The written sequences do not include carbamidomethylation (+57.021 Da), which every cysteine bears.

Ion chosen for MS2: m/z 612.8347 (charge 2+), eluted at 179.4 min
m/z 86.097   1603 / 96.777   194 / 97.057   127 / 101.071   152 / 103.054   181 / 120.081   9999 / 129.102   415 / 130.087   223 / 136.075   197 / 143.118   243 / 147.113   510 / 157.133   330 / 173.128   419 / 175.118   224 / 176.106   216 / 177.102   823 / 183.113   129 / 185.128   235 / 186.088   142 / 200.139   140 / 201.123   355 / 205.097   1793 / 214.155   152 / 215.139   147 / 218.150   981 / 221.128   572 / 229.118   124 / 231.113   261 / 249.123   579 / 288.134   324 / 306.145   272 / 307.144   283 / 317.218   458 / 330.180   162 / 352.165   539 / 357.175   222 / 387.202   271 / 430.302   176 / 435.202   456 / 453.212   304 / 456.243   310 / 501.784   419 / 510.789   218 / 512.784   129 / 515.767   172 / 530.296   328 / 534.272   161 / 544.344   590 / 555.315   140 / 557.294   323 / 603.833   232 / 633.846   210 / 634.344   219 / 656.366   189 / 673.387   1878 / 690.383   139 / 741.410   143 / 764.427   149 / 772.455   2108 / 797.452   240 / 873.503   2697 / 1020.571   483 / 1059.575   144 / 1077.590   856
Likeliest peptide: FGFTVENLVAK, confident
Modified residues: none; Intensity explained: 85%; Cleavages seen: 10 of 10; Precursor neutral mass: 1223.655 Da
Identified fragments:
m/z 86.097   1603 [immonium L/I] / 96.777   194 [?] / 97.057   127 [?] / 101.071   152 [?] / 103.054   181 [?] / 120.081   9999 [immonium F] / 129.102   415 [y1-H2O] / 130.087   223 [y1-NH3] / 136.075   197 [?] / 143.118   243 [?] / 147.113   510 [y1] / 157.133   330 [?] / 173.128   419 [?] / 175.118   224 [?] / 176.106   216 [?] / 177.102   823 [a2] / 183.113   129 [?] / 185.128   235 [?] / 186.088   142 [?] / 200.139   140 [y2-H2O] / 201.123   355 [y2-NH3] / 205.097   1793 [b2] / 214.155   152 [?] / 215.139   147 [?] / 218.150   981 [y2] / 221.128   572 [int FT-CO] / 229.118   124 [int VE] / 231.113   261 [int FT-H2O] / 249.123   579 [int FT] / 288.134   324 [int GFT-H2O] / 306.145   272 [int GFT] / 307.144   283 [?] / 317.218   458 [y3] / 330.180   162 [?] / 352.165   539 [b3] / 357.175   222 [int ENL] / 387.202   271 [?] / 430.302   176 [y4] / 435.202   456 [b4-H2O] / 453.212   304 [b4] / 456.243   310 [int VENL] / 501.784   419 [y9-H2O(2+)] / 510.789   218 [y9(2+)] / 512.784   129 [?] / 515.767   172 [?] / 530.296   328 [y10-H2O(2+)] / 534.272   161 [b5-H2O] / 544.344   590 [y5] / 555.315   140 [?] / 557.294   323 [?] / 603.833   232 [parent-H2O(2+)] / 633.846   210 [?] / 634.344   219 [?] / 656.366   189 [y6-NH3] / 673.387   1878 [y6] / 690.383   139 [?] / 741.410   143 [?] / 764.427   149 [?] / 772.455   2108 [y7] / 797.452   240 [?] / 873.503   2697 [y8] / 1020.571   483 [y9] / 1059.575   144 [y10-H2O] / 1077.590   856 [y10]

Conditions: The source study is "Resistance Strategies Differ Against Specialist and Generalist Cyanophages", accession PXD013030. Sample details: organism: Synechococcus; treatment: cyanophage infection. Proteins were cut into peptides with trypsin. The instrument was Q Exactive, and the fragmentation method was HCD.